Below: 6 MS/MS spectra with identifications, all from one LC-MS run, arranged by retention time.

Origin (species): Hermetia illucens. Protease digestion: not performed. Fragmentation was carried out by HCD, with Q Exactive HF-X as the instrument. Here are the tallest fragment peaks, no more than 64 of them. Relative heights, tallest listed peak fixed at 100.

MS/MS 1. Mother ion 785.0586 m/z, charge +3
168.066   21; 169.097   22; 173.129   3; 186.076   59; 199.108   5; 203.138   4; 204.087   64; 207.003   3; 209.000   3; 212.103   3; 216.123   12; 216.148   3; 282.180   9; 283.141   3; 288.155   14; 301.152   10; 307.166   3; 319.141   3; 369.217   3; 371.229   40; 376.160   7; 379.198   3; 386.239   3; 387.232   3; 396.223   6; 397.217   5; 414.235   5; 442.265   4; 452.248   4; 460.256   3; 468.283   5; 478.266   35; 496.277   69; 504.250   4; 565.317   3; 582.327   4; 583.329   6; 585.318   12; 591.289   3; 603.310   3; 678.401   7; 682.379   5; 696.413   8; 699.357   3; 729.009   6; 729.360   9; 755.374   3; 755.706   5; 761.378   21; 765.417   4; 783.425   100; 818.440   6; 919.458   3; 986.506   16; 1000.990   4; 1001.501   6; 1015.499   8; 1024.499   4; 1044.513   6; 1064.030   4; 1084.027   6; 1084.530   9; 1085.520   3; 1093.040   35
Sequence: APPSYSDLGKQSRDIFSKGYH
Confidence: 90%
Formula: C105H157N29O33
Bond coverage: 10 of 20
Peak identities: 319.141 y2 | 376.160 y3 | 504.250 y4 | 591.289 y5 | 818.440 y14++ | 919.458 y16++ | 1000.990 y17++ | 1044.513 y18++ | 1093.040 y19++ | 761.378 y20+++ | 169.097 b2 | 1084.027 y19-H2O++ | 1084.530 y19-NH3++

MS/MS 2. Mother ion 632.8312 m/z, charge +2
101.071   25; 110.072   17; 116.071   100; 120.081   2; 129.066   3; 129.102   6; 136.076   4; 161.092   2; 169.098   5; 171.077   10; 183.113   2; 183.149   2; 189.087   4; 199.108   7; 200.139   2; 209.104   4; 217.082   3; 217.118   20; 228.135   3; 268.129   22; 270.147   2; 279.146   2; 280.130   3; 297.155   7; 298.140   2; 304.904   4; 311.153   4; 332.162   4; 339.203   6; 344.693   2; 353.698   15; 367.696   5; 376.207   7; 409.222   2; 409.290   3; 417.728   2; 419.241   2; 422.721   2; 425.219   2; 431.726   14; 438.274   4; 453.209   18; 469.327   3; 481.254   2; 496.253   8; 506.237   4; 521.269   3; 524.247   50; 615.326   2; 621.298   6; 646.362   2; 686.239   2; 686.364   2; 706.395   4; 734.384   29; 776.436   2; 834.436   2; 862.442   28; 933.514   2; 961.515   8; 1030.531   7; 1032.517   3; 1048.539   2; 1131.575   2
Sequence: DTVHAPIQVSTP
Confidence: 99%
Formula: C55H89N15O19
Bond coverage: 9 of 11
Peak identities: 116.071 y1 | 217.118 y2 | 217.082 b2 | 453.209 b4 | 524.247 b5 | 621.298 b6 | 311.153 b6++ | 734.384 b7 | 367.696 b7++ | 862.442 b8 | 431.726 b8++ | 961.515 b9 | 481.254 b9++ | 1048.539 b10 | 199.108 y2-H2O | 298.140 b3-H2O | 506.237 b5-H2O | 422.721 b8-H2O++ | 1030.531 b10-H2O | 1131.575 b11-H2O | 189.087 a2 | 496.253 a5 | 933.514 a9 | 169.098 internal AP | 200.139 internal QV-CO | 209.104 internal HA | 228.135 internal QV | 339.203 internal PIQ | 409.222 internal TVHA | 419.241 internal HAPI | 438.274 internal PIQV | 101.071 Imm-Q | 110.072 Imm-H

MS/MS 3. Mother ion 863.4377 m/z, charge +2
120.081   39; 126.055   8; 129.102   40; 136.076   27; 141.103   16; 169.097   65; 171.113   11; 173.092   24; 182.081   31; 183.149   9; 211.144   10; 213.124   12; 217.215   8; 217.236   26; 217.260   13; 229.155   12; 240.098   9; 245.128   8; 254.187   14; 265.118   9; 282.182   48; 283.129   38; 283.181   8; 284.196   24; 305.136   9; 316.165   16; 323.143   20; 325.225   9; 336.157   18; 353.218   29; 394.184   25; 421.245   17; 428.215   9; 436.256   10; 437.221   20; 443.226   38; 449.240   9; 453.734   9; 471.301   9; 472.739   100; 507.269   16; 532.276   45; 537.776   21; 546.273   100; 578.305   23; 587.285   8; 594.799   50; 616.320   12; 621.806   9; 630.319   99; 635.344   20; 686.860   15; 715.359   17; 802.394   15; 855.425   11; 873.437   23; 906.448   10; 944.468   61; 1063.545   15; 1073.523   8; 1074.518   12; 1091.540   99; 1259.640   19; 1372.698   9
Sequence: NAHAIAHSAAFPAIATY
Confidence: 99%
Formula: C79H116N22O22
Bond coverage: 14 of 16
Peak identities: 182.081 y1 | 283.129 y2 | 635.344 y6 | 323.143 b3 | 394.184 b4 | 507.269 b5 | 578.305 b6 | 715.359 b7 | 802.394 b8 | 873.437 b9 | 437.221 b9++ | 944.468 b10 | 472.739 b10++ | 1091.540 b11 | 546.273 b11++ | 594.799 b12++ | 1259.640 b13 | 630.319 b13++ | 686.860 b14++ | 265.118 y2-H2O | 336.157 y3-H2O | 449.240 y4-H2O | 305.136 b3-H2O | 855.425 b9-H2O | 428.215 b9-H2O++ | 1073.523 b11-H2O | 1074.518 b11-NH3 | 621.806 b13-NH3++ | 1063.545 a11 | 141.103 internal PA-CO | 169.097 internal PA | 173.092 internal AT | 245.128 internal FP | 282.182 internal PAI | 316.165 internal AFP | 353.218 internal PAIA | 120.081 Imm-F | 136.076 Imm-Y

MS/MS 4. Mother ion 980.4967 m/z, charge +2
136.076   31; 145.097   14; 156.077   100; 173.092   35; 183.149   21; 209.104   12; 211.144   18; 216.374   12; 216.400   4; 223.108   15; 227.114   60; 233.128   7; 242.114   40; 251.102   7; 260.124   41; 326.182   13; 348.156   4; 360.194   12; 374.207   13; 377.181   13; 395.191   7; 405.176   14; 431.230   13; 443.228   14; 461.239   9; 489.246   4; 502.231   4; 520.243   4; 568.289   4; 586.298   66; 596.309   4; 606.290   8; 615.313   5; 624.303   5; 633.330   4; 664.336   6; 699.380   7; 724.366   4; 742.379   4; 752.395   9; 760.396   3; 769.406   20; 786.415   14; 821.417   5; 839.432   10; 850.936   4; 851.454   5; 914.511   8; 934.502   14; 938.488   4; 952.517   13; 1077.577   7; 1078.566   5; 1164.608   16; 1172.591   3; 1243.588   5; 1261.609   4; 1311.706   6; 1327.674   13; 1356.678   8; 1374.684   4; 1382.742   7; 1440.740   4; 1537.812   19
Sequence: TASYPIYSYKSIPYVAH
Confidence: 99%
Formula: C94H134N20O26
Bond coverage: 15 of 16
Peak identities: 156.077 y1 | 227.114 y2 | 326.182 y3 | 489.246 y4 | 586.298 y5 | 699.380 y6 | 786.415 y7 | 914.511 y8 | 1077.577 y9 | 1164.608 y10 | 1327.674 y11 | 664.336 y11++ | 1440.740 y12 | 1537.812 y13 | 769.406 y13++ | 850.936 y14++ | 173.092 b2 | 260.124 b3 | 520.243 b5 | 633.330 b6 | 1261.609 b11 | 1374.684 b12 | 209.104 y2-H2O | 760.396 y13-H2O++ | 242.114 b3-H2O | 405.176 b4-H2O | 502.231 b5-H2O | 615.313 b6-H2O | 1243.588 b11-H2O | 1356.678 b12-H2O | 145.097 a2 | 183.149 internal PI-CO | 211.144 internal PI | 223.108 internal SY-CO | 251.102 internal SY | 348.156 internal SYP | 360.194 internal PYV | 374.207 internal YPI | 431.230 internal PYVA | 461.239 internal SYPI | 624.303 internal PIYSY | 752.395 internal PIYSYK | 136.076 Imm-Y

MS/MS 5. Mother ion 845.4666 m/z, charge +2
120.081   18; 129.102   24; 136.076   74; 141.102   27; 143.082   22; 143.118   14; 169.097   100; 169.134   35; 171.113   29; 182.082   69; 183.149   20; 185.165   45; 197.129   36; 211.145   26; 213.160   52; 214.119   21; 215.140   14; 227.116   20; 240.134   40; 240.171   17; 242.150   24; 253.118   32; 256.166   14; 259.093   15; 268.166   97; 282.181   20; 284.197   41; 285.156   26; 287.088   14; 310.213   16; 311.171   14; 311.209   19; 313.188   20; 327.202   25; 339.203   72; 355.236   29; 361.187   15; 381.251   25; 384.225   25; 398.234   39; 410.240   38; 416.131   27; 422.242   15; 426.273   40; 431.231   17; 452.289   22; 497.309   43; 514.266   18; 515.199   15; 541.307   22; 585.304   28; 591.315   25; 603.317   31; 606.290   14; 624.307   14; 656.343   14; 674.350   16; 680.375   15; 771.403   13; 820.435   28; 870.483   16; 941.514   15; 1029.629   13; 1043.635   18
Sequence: LVAAAAPVAYTAPAVAAY
Confidence: 90%
Formula: C80H124N18O22
Bond coverage: 8 of 17
Peak identities: 182.082 y1 | 253.118 y2 | 591.315 y6 | 213.160 b2 | 284.197 b3 | 355.236 b4 | 426.273 b5 | 497.309 b6 | 185.165 a2 | 214.119 internal AAA | 240.134 internal AAP | 242.150 internal VAA | 268.166 internal APV | 285.156 internal AAAA | 311.171 internal AAAP | 313.188 internal VAAA | 339.203 internal AAPV | 410.240 internal PAVAA | 431.231 internal PVAY | 603.317 internal PVAYTA | 136.076 Imm-Y

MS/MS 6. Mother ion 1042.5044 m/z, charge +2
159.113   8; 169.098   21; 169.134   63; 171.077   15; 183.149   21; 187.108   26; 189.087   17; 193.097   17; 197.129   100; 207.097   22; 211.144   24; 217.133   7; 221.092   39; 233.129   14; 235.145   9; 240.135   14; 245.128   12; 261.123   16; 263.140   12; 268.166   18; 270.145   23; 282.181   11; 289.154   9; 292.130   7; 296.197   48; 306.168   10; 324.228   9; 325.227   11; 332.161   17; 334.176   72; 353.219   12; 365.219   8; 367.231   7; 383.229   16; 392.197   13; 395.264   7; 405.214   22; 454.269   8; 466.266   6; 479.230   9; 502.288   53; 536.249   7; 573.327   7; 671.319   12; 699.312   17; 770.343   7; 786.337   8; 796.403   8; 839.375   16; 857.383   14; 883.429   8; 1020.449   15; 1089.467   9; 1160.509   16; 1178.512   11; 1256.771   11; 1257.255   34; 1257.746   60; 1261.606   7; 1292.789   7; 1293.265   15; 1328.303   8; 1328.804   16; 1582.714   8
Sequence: GYIAPFFSGYSAYSAPVVST
Confidence: 99%
Formula: C100H138N20O29
Bond coverage: 9 of 19
Peak identities: 207.097 y2 | 306.168 y3 | 502.288 y5 | 573.327 y6 | 221.092 b2 | 334.176 b3 | 405.214 b4 | 796.403 b7 | 883.429 b8 | 1582.714 b15 | 189.087 y2-H2O | 193.097 a2 | 268.166 internal APV | 282.181 internal IAP | 292.130 internal FSG | 296.197 internal PVV | 383.229 internal PVVS | 392.197 internal PFF | 479.230 internal PFFS | 536.249 internal PFFSG | 699.312 internal PFFSGY